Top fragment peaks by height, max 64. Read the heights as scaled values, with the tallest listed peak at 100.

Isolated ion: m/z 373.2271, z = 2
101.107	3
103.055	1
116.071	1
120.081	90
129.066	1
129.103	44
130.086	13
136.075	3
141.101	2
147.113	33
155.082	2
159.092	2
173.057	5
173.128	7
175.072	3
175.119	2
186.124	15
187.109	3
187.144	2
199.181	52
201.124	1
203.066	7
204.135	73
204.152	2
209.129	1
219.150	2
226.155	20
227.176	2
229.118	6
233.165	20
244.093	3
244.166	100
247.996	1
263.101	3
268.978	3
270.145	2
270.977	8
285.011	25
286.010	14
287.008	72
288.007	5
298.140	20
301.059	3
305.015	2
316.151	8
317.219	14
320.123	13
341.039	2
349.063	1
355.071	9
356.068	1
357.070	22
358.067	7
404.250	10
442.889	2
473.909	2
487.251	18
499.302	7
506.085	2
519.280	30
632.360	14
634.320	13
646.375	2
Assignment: LIDSIGK
Probability: 98%
Modifications: none
Intensity explained: 39%
Stretches of unproven order: none
Peak labels:
ion	m/z
immonium K	101.107
y_1-H2O+	129.103
y_1-NH3+	130.086
y_1+	147.113
y_2-H2O+	186.124
y_2-NH3+	187.109
a_2+	199.181
y_2+	204.135
b_2+	227.176
int. IDS-H2O	298.140
int. IDS	316.151
y_3+	317.219
y_4+	404.250
y_5+	519.280
y_6+	632.360

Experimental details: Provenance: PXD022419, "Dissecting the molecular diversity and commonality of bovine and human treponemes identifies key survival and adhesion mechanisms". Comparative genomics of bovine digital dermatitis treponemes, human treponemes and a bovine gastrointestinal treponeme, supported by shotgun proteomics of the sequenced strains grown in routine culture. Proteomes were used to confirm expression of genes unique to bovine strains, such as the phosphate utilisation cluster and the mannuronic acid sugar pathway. Recorded for this sample: material: cell pellet. Enzymatic digestion was performed using trypsin. These spectra were measured on Q Exactive.